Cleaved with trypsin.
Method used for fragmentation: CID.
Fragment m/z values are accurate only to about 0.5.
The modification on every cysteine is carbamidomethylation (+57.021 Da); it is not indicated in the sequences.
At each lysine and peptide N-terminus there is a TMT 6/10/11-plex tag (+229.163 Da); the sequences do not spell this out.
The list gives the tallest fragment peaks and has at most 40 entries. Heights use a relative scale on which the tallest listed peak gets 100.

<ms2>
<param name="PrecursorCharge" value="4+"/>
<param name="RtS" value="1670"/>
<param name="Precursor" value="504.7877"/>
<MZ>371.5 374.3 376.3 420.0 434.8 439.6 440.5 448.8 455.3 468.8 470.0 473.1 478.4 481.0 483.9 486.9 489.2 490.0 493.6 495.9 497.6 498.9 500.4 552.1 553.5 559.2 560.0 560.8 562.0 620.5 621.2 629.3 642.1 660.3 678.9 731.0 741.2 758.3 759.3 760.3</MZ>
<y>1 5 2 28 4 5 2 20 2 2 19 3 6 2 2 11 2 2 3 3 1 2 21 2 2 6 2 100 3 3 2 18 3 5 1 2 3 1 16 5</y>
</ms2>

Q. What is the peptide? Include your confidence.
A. TVETVHPVRDNYK, high

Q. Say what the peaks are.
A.
y1+ 376.3
y7++ 560.8
y8++ 629.3
y8+++ 420.0
y10+++ 486.9
b3+ 559.2
b4+ 660.3
b5+ 759.3
b6++ 448.8
p-H2O++++ 500.4
b5+ isotope 760.3

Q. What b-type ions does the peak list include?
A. b3, b4, b5 and b6.